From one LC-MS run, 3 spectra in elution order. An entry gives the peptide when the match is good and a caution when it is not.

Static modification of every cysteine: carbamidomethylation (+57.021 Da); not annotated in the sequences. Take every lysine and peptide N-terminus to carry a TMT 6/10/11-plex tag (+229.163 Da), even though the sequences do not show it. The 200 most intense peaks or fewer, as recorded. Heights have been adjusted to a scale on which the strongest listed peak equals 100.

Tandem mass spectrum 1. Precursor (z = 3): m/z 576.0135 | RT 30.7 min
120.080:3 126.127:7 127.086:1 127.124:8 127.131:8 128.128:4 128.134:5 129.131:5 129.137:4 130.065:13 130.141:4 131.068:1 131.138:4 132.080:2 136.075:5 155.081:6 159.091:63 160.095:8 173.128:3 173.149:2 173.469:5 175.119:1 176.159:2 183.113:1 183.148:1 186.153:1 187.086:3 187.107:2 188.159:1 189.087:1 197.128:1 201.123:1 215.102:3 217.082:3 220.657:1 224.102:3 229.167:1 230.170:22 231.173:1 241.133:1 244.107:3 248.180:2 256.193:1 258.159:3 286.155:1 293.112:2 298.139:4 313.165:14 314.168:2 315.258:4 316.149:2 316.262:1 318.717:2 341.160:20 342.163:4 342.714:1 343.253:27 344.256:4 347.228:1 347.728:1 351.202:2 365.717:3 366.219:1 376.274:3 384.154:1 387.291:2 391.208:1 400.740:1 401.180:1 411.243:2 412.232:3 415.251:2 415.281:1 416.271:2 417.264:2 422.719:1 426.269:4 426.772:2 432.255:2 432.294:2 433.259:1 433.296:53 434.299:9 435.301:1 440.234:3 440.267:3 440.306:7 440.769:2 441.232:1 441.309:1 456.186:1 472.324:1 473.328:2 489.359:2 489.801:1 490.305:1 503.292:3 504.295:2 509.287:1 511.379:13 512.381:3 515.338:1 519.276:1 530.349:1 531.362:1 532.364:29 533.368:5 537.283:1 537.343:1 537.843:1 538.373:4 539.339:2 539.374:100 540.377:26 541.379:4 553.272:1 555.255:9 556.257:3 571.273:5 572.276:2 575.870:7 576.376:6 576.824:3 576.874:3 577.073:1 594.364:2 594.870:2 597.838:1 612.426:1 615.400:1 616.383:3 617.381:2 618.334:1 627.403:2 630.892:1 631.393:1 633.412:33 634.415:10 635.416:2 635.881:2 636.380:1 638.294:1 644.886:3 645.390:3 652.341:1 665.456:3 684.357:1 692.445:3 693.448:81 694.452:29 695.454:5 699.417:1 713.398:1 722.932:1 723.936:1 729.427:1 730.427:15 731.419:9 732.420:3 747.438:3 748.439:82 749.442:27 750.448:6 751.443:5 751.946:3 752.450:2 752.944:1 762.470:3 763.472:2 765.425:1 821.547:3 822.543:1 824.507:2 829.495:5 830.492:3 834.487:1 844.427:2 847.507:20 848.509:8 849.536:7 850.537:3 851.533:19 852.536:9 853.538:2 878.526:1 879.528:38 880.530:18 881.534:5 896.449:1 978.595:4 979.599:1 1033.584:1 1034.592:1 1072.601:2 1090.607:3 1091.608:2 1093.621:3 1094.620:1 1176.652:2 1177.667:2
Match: no peptide assigned

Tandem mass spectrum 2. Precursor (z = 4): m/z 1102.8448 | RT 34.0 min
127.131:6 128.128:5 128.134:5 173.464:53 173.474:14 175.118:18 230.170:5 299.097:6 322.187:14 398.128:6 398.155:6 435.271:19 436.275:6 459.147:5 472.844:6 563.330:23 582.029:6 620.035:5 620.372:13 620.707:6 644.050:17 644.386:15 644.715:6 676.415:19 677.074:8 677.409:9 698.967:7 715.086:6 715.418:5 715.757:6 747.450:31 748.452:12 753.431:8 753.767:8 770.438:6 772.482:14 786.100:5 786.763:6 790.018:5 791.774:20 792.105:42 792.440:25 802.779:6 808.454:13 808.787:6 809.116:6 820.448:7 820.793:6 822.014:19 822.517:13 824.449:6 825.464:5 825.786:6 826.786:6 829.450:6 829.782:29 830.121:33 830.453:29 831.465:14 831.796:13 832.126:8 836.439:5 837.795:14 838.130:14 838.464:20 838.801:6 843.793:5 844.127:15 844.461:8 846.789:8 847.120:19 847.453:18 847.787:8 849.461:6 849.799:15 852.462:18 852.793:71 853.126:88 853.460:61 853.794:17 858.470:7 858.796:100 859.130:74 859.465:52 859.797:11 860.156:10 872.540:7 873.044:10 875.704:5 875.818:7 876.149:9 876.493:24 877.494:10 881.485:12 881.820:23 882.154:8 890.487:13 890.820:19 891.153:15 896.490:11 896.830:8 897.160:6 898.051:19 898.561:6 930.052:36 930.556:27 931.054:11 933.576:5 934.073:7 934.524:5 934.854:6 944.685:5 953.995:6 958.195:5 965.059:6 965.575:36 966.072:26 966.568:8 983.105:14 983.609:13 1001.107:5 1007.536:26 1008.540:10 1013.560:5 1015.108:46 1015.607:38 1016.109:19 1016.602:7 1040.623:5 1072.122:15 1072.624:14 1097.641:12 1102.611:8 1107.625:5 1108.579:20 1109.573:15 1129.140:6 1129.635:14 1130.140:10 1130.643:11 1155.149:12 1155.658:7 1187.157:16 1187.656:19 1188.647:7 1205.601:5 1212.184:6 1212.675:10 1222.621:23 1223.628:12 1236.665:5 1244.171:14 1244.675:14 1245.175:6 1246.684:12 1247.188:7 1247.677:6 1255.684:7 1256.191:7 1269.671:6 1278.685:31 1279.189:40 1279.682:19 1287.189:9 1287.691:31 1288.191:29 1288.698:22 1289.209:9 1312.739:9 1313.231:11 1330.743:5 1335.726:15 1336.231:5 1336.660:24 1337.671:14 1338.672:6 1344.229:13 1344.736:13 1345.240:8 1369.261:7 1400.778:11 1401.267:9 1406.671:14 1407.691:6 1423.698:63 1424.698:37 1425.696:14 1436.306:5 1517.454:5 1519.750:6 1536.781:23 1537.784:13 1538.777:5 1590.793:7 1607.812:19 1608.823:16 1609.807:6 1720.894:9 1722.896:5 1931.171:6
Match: KKPNQLM[Oxidation]VTDAVNDDNSIIALSNNTMEALQLFR isolated at M+1 (confidence 99%)
Modified residues: oxidation on M7; Monoisotopic mass: 4406.3546 Da; Backbone bonds with an ion: 28 of 32; Protein's organism: Chaetomium thermophilum
Assigned peaks: 127.131 (reporter); 128.128 (reporter); 128.134 (reporter); 175.118 (y1); 230.170 (whole tag); 322.187 (y2); 435.271 (y3); 436.275 (y3 isotope); 459.147 (int. NDDN); 472.844 (b2^2+); 563.330 (y4); 582.029 (b9^3+); 620.372 (b10^3+); 620.707 (b10^3+ isotope); 644.050 (b11^3+); 644.386 (b11^3+ isotope); 644.715 (b11^3+ 2nd isotope); 676.415 (y5); 677.074 (b12^3+); 677.409 (b12^3+ isotope); 698.967 (b6^2+); 715.086 (b13^3+); 715.418 (b13^3+ isotope); 715.757 (b13^3+ 2nd isotope); 747.450 (y6); 748.452 (y6 isotope); 753.431 (b14^3+); 753.767 (b14^3+ isotope); 772.482 (b7^2+); 791.774 (b15^3+); 792.105 (b15^3+ isotope); 792.440 (b15^3+ 2nd isotope); 822.014 (b8^2+); 822.517 (b8^2+ isotope); 829.782 (b16^3+); 830.121 (b16^3+ isotope); 830.453 (b16^3+ 2nd isotope); 858.796 (b17^3+); 859.130 (b17^3+ isotope); 859.465 (b17^3+ 2nd isotope); 859.797 (b17^3+ 3rd isotope); 872.540 (b9^2+); 873.044 (b9^2+ isotope); 876.493 (y7); 877.494 (y7 isotope); 896.490 (b18^3+); 896.830 (b18^3+ isotope); 897.160 (b18^3+ 2nd isotope); 930.052 (b10^2+); 930.556 (b10^2+ isotope); 931.054 (b10^2+ 2nd isotope); 944.685 (b2); 965.575 (b11^2+); 966.072 (b11^2+ isotope); 966.568 (b11^2+ 2nd isotope); 1007.536 (y8); 1008.540 (y8 isotope); 1015.108 (b12^2+); 1015.607 (b12^2+ isotope); 1016.109 (b12^2+ 2nd isotope); 1016.602 (b12^2+ 3rd isotope); 1072.122 (b13^2+); 1072.624 (b13^2+ isotope); 1108.579 (y9); 1109.573 (y9 isotope); 1129.635 (b14^2+); 1130.140 (b14^2+ isotope); 1130.643 (b14^2+ 2nd isotope); 1187.157 (b15^2+); 1187.656 (b15^2+ isotope); 1205.601 (y10-NH3); 1222.621 (y10); 1223.628 (y10 isotope); 1244.171 (b16^2+); 1244.675 (b16^2+ isotope); 1245.175 (b16^2+ 2nd isotope); 1278.685 (b17-H2O^2+); 1279.189 (b17-H2O^2+ isotope); 1279.682 (b17-H2O^2+ 2nd isotope); 1287.691 (b17^2+); 1288.191 (b17^2+ isotope); 1288.698 (b17^2+ 2nd isotope); 1289.209 (b17^2+ 3rd isotope); 1335.726 (b18-NH3^2+); 1336.231 (b18-NH3^2+ isotope); 1336.660 (y11); 1337.671 (y11 isotope); 1338.672 (y11 2nd isotope); 1344.229 (b18^2+); 1344.736 (b18^2+ isotope); 1345.240 (b18^2+ 2nd isotope); 1400.778 (b19^2+); 1406.671 (y12-NH3); 1423.698 (y12); 1424.698 (y12 isotope); 1425.696 (y12 2nd isotope); 1436.306 (b20^2+); 1519.750 (y13-NH3); 1536.781 (y13); 1537.784 (y13 isotope); 1538.777 (y13 2nd isotope); 1590.793 (y14-NH3); 1607.812 (y14); 1608.823 (y14 isotope); 1720.894 (y15)

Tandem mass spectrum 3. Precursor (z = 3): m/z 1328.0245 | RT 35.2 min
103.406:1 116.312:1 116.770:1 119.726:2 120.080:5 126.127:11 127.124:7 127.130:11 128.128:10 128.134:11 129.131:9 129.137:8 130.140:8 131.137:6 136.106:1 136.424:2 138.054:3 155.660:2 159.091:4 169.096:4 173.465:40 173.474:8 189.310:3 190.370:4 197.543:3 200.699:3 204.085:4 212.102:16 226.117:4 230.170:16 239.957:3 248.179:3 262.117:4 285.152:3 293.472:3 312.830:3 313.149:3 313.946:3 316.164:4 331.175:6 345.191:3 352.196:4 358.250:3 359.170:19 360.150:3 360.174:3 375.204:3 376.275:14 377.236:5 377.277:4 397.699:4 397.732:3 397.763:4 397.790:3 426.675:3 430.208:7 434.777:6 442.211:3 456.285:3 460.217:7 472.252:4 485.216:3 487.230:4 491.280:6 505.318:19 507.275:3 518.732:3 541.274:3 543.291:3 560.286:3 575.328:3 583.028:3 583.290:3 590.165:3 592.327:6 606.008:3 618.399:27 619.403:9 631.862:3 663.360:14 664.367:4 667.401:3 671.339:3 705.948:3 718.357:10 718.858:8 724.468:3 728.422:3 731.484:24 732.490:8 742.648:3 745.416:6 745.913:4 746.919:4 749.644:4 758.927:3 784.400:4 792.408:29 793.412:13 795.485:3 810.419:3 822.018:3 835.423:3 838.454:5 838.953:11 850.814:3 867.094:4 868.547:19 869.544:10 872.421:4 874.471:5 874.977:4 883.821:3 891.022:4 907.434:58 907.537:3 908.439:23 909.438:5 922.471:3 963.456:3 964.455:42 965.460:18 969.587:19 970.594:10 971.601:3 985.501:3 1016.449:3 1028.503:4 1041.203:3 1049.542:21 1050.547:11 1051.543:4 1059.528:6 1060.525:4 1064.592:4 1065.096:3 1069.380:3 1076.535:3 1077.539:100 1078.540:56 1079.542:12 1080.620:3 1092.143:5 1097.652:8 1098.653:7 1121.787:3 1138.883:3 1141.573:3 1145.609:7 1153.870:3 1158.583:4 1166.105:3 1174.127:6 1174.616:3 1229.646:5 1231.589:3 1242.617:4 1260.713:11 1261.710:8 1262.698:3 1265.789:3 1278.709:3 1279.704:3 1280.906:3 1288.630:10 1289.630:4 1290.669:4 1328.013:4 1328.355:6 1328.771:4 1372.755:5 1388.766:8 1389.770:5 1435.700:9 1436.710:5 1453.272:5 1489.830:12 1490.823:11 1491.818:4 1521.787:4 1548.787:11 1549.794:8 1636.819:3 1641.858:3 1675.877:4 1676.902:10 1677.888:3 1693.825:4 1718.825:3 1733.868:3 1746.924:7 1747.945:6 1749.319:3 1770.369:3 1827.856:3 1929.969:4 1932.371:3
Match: FNTAEN[Deamidated]GIPNFLSGPAFNIAWTQYQTHLIEK isolated at M+1 (confidence 90%)
Modified residues: deamidation on N6; Monoisotopic mass: 3980.0514 Da; Backbone bonds with an ion: 23 of 30; Protein's organism: Chaetomium thermophilum
Assigned peaks: 120.080 (immonium F); 126.127 (reporter); 127.124 (reporter); 127.130 (reporter); 128.128 (reporter); 128.134 (reporter); 129.131 (reporter); 129.137 (reporter); 130.140 (reporter); 131.137 (reporter); 159.091 (immonium W); 169.096 (int. PA); 212.102 (int. PN); 226.117 (int. GPA); 230.170 (whole tag); 262.117 (int. NF); 313.149 (int. SGPA); 316.164 (int. PAF); 352.196 (int. THL); 359.170 (int. PNF); 360.174 (int. PNF isotope); 375.204 (int. NFL); 376.275 (y1); 377.236 (b1); 377.277 (y1 isotope); 430.208 (int. PAFN); 434.777 (y5^2+); 472.252 (int. IPNF); 487.230 (int. AWTQ); 491.280 (b2); 505.318 (y2); 543.291 (int. PAFNI); 592.327 (b3); 618.399 (y3); 619.403 (y3 isotope); 663.360 (b4); 664.367 (b4 isotope); 731.484 (y4); 732.490 (y4 isotope); 745.416 (y10^2+); 745.913 (y10^2+ isotope); 792.408 (b5); 793.412 (b5 isotope); 838.454 (y11^2+); 838.953 (y11^2+ isotope); 868.547 (y5); 869.544 (y5 isotope); 907.434 (b6); 908.439 (b6 isotope); 909.438 (b6 2nd isotope); 964.455 (b7); 965.460 (b7 isotope); 969.587 (y6); 970.594 (y6 isotope); 971.601 (y6 2nd isotope); 1049.542 (a8); 1050.547 (a8 isotope); 1051.543 (a8 2nd isotope); 1059.528 (b8-H2O); 1060.525 (b8-H2O isotope); 1077.539 (b8); 1078.540 (b8 isotope); 1079.542 (b8 2nd isotope); 1080.620 (y7-NH3); 1097.652 (y7); 1098.653 (y7 isotope); 1260.713 (y8); 1261.710 (y8 isotope); 1288.630 (b10); 1289.630 (b10 isotope); 1388.766 (y9); 1389.770 (y9 isotope); 1435.700 (b11); 1436.710 (b11 isotope); 1489.830 (y10); 1490.823 (y10 isotope); 1491.818 (y10 2nd isotope); 1548.787 (b12); 1549.794 (b12 isotope); 1675.877 (y11); 1746.924 (y12)

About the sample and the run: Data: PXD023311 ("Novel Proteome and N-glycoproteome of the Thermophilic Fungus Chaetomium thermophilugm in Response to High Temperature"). organism=Thermochaetoides thermophila. Digestion enzyme: trypsin. Measured on Q Exactive Plus (HCD).